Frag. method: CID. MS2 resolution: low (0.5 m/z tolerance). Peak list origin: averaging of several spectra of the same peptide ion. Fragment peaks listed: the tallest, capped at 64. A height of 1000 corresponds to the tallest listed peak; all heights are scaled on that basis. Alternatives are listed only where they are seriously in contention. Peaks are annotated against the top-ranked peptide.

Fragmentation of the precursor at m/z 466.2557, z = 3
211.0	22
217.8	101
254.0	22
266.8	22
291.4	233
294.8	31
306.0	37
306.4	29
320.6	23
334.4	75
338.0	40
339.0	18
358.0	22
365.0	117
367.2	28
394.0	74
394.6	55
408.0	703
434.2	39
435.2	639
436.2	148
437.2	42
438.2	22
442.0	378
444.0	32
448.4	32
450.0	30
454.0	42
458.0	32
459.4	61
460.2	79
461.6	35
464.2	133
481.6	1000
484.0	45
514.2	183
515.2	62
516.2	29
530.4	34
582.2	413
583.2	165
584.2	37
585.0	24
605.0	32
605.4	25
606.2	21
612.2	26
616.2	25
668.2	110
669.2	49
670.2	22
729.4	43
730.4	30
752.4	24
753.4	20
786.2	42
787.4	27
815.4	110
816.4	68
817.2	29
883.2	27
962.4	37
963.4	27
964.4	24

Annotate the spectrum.
b2	254.0
y4²⁺	291.4
y5²⁺	365.0
b3	367.2
b7²⁺	408.0
y3	435.2
y3 iso1	436.2
y7²⁺	442.0
b8²⁺	481.6
b4	514.2
b4 iso1	515.2
y4	582.2
y4 iso1	583.2
b6	668.2
b6 iso1	669.2
y5	729.4
b7	815.4
b7 iso1	816.4
b8	962.4
b8 iso1	963.4

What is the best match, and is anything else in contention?
RPLFPGFFPYR
Confidence in the match: 99%

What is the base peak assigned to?
The m/z 481.6 peak is b8²⁺, meaning the first 8 residues (RPLFPGFF), charge 2+.